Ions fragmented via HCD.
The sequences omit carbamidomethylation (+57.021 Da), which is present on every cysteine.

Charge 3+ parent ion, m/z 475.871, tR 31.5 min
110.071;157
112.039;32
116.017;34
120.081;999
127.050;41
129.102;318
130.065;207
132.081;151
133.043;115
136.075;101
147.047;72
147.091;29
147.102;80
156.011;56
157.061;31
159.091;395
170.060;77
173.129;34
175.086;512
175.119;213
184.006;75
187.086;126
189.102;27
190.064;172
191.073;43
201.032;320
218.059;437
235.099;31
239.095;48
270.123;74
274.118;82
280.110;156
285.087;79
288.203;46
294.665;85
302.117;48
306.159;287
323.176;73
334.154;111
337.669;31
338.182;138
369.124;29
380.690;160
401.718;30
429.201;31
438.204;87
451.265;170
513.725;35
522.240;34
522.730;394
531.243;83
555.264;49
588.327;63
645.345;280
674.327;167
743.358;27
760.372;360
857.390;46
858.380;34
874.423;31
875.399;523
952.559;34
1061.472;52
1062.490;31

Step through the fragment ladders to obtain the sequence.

Precursor m/z 475.871, charge 3+, neutral mass 1424.591 Da.

y fragments, read from the C-terminus, starting with one water and one proton (19.018):
y1 175.119: +156.101 = R
y2 338.182: +163.063 = Y
y3 451.265: +113.083 = L/I
y4 588.327: +137.062 = H
y5 645.345: +57.018 = G
y6 760.372: +115.027 = a mass that would fit D
y7 875.399: +115.027 = D
y8 1061.472: +186.073 = W
Last y ion to MH+: 364.13 = residues left unassigned

From these steps alone: {364.13}WD{115.027}GHLYR. I and L are not distinguished.

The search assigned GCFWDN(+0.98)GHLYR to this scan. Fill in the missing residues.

Gap 364.13 -> GC(+57.02)F (364.121)
Gap 115.027 -> N(+0.98) (115.027)
Peptide mass: 1424.593 Da (calculated).

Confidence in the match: 99%
Assigned peaks: 110.071: Imm-H | 120.081: Imm-F | 133.043: Imm-C(cam) | 136.075: Imm-Y | 159.091: Imm-W | 175.119: y1+ | 190.064: a2+ | 218.059: b2+ | 294.665: y4++ | 306.159: int. FW-CO | 323.176: y5++ | 334.154: int. FW | 338.182: y2+ | 380.690: y6++ | 429.201: y7-H2O++ | 438.204: y7++ | 451.265: y3+ | 522.240: y8-H2O++ | 522.730: y8-NH3++ | 531.243: y8++ | 588.327: y4+ | 645.345: y5+ | 760.372: y6+ | 857.390: y7-H2O+ | 858.380: y7-NH3+ | 875.399: y7+ | 1061.472: y8+